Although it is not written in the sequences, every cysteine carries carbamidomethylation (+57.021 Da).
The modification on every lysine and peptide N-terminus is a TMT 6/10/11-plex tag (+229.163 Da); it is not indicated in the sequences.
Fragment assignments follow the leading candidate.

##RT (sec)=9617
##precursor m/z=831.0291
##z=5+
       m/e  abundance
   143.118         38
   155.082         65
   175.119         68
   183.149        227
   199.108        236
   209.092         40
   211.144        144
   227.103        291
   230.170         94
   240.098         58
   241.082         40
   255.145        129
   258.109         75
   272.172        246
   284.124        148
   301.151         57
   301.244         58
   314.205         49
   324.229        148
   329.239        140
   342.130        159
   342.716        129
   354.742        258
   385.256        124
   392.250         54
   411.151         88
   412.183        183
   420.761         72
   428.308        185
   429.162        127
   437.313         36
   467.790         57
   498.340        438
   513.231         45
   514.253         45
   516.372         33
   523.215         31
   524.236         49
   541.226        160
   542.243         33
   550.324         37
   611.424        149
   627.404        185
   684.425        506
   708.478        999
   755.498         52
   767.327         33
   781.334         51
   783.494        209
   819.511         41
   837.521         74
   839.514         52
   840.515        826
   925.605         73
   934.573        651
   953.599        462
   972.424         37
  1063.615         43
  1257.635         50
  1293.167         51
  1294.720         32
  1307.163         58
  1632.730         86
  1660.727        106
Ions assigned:
y1	175.119
y2	272.172
y3	385.256
y4	498.340
y5	611.424
y6	708.478
y6^2	354.742
y7	837.521
y8	934.573
y8^2	467.790
y9	1063.615
b1	329.239
b2	428.308
b4	627.404
b5	684.425
b6	783.494
b7	840.515
b8	953.599
b11	1294.720
y2-NH3	255.145
y7-H2O	819.511
a1	301.244
a6	755.498
a8	925.605
internal-PG	155.082
internal-IP-CO	183.149
internal-PE-CO	199.108
internal-PE-H2O	209.092
internal-IP	211.144
internal-PE	227.103
internal-EQ-H2O	240.098
internal-EQ	258.109
internal-PGE	284.124
internal-PIL	324.229
internal-PED	342.130
internal-PGEQ	412.183
internal-PEDS	429.162
internal-PILI	437.313
internal-PGEQE	541.226
internal-PEDSI	542.243
internal-PEPIL	550.324
tag ion	230.170
What it could be:
- VVAQGVGIPEDSIFTM[Oxidation]ADRGECVPGEQEPEPILIPR (fairly high, 90%)
Modifications: oxidation on M16; Theoretical neutral mass: 4150.0918 Da; Error: +4.2 ppm; Cleavages seen: 17 of 35; From protein: Protein AMBP (AMBP, P02760); Protein's organism: Homo sapiens; Observed mass: 4150.109 Da; Residues whose order the peaks leave open: A3-Q4, P9-D11, S12-Q27

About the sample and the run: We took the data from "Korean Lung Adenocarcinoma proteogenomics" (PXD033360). Species of origin: Homo sapiens. Recorded for this sample: material: lung tissue; clinical group: never-smoker lung adenocarcinoma without EGFR or ALK alteration; extract: tryptic peptides, high-pH reversed-phase fraction, global proteome; fraction: 10. Enzyme used for proteolysis: trypsin. Precursors were fragmented using HCD; instrument: Q Exactive.